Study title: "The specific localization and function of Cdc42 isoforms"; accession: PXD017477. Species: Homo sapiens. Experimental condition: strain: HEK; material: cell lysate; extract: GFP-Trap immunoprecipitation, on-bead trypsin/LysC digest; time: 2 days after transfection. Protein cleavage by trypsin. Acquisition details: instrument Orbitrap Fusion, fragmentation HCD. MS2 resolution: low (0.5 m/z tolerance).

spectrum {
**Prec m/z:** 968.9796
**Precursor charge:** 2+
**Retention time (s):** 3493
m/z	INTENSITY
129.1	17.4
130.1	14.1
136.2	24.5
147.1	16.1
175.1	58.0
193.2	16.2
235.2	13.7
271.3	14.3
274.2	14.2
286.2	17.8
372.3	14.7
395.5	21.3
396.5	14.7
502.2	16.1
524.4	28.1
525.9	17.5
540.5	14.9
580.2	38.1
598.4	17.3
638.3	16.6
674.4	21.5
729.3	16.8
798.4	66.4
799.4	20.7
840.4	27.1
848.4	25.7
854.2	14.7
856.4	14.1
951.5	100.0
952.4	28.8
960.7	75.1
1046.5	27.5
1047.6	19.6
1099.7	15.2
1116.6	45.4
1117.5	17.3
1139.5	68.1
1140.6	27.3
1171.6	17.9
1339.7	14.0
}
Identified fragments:
* 175.1 = y1
* 798.4 = y8
* 286.2 = b2
* 1139.5 = b10
* 129.1 = a1
* 729.3 = a6
* 799.4 = y8 iso1
* 1140.6 = b10 iso1
Leading candidate: REPLNFGIPDGSTGFSSR [0.60]